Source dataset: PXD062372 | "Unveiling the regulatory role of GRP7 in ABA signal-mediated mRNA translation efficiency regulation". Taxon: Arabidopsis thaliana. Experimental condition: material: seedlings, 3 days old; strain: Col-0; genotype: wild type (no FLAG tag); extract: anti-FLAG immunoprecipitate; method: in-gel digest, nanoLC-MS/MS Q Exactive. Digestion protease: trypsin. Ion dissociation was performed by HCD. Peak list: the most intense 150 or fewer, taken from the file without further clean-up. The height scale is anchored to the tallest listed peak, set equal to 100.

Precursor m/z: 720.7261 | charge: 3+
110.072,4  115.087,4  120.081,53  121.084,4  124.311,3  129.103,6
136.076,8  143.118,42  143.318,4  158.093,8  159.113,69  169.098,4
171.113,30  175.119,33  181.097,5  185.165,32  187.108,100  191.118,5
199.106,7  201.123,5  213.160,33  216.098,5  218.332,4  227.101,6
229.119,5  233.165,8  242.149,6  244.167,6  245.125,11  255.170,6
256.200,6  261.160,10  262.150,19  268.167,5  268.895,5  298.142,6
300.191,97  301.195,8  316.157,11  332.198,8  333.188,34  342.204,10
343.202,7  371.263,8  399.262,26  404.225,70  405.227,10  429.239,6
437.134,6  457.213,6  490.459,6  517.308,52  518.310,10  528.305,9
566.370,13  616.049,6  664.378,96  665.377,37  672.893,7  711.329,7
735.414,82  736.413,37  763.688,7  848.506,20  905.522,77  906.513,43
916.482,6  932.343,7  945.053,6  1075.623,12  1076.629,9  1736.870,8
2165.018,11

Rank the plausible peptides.
SVLVEPTSGNTGIGLAFIAASR
Estimated confidence: 0.99
Alternatives: none in contention

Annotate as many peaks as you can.
- b2, 187.108
- b3, 300.191
- y6, 664.378
- y7, 735.414
- y9, 905.522
- y4, 404.225
- a2, 159.113
- Imm-F, 120.081
- y5, 517.308
- GI-CO internal, 143.118
- y7 isotope, 736.413
- y6 isotope, 665.377
- y3, 333.188
- VL internal, 213.160
- y1, 175.119
- VL-CO internal, 185.165
- GI internal, 171.113
- b4, 399.262
- y8, 848.506
- y2, 262.150
- y11, 1075.623
- y2-NH3, 245.125
- y3-NH3, 316.157
- y5 isotope, 518.310
- FI internal, 261.160
- LVE internal, 342.204
- y4 isotope, 405.227
- b5, 528.305
- y11 isotope, 1076.629
- b3 isotope, 301.195
- LAF internal, 332.198
- FI-CO internal, 233.165
- a4, 371.263
- y1-NH3, 158.093
- PT internal, 199.106
- EP internal, 227.101
- GLA internal, 242.149
- NT internal, 216.098
- PT-H2O internal, 181.097
- VE internal, 229.119
- VE-CO internal, 201.123
- Imm-F isotope, 121.084
- b2-H2O, 169.098